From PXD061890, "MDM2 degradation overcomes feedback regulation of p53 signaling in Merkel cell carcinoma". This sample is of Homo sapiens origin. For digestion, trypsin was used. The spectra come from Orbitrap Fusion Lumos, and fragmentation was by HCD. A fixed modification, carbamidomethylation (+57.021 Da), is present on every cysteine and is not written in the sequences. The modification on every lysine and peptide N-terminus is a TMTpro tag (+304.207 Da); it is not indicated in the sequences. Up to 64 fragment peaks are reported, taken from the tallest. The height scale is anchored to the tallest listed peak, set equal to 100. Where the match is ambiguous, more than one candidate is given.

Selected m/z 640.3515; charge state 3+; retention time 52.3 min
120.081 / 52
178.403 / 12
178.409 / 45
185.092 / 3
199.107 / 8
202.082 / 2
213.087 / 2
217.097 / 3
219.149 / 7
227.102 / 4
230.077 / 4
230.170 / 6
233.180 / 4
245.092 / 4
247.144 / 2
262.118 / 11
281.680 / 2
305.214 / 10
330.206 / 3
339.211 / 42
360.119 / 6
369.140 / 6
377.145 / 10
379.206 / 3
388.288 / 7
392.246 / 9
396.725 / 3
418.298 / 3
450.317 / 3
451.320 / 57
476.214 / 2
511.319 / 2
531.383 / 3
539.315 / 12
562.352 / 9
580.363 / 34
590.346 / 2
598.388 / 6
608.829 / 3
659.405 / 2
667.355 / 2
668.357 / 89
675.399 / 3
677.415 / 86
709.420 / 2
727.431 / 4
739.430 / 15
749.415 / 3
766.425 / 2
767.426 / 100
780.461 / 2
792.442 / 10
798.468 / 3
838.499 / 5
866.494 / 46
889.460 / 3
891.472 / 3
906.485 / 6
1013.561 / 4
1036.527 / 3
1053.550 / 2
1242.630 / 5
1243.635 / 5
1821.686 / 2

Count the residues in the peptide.
11 residues.

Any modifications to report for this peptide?
No, none.

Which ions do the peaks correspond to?
120.081 [F immonium] | 185.092 [int DP-CO] | 199.107 [int PE-CO] | 202.082 [int ND-CO] | 213.087 [int DP] | 219.149 [int VF-CO] | 227.102 [int PE] | 230.077 [int ND] | 247.144 [int VF] | 262.118 [int FN] | 281.680 [y2-H2O(2+)] | 305.214 [cleaved tag] | 330.206 [y3-H2O(2+)] | 339.211 [y3(2+)] | 377.145 [int FND] | 392.246 [b1] | 396.725 [y4(2+)] | 451.320 [y1] | 476.214 [int VFND] | 511.319 [a2] | 539.315 [b2] | 562.352 [y2-H2O] | 580.363 [y2] | 659.405 [y3-H2O] | 668.357 [b3] | 677.415 [y3] | 739.430 [a4] | 749.415 [b4-H2O] | 767.426 [b4] | 792.442 [y4] | 838.499 [a5] | 866.494 [b5] | 889.460 [y5-NH3] | 906.485 [y5] | 1013.561 [b6] | 1036.527 [y6-NH3] | 1053.550 [y6] | 1242.630 [b8] | 1243.635 [b8 M+1]

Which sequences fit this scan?
SFEVVFNDPEK
Confidence: secure, 99%